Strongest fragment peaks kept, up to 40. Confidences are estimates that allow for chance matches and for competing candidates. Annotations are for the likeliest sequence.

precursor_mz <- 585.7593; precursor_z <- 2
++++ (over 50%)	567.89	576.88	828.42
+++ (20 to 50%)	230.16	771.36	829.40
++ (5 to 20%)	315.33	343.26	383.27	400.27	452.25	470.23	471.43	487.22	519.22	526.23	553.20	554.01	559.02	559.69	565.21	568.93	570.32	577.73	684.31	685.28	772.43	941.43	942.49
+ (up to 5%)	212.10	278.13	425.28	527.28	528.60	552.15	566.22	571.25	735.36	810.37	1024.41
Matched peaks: 212.10 b2-H2O, 230.16 b2, 278.13 y2, 315.33 a3, 343.26 b3, 383.27 b4-NH3, 400.27 b4, 425.28 y3, 470.23 b5-NH3, 471.43 y9^2+, 487.22 b5, 519.22 y10-H2O^2+, 526.23 y4, 527.28 y4 13C, 565.21 y5-H2O, 570.32 b6-H2O, 576.88 parent-H2O^2+, 684.31 y6, 685.28 y6 13C, 771.36 y7, 772.43 y7 13C, 810.37 y8-H2O, 828.42 y8, 829.40 y8 13C, 941.43 y9, 942.49 y9 13C, 1024.41 b10
Peptide candidates:
#1 DNLGSTGTM[Oxidation]MK [probable, 85%]
#2 DNLGSTGTMM[Oxidation]K [outside chance, 10%]
The doubt is over which residue is modified.
Modified residues: oxidation on M9; Calculated mass: 1169.5057 Da; Error: -1.4 ppm; Explained intensity: 74%; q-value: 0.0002; Measured neutral mass: 1169.504 Da

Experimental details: The study covers Bathymodiolus thermophilus and Bathymodiolus azoricus. Digest: trypsin. Fragment masses are of low resolution, good to about 0.5 m/z.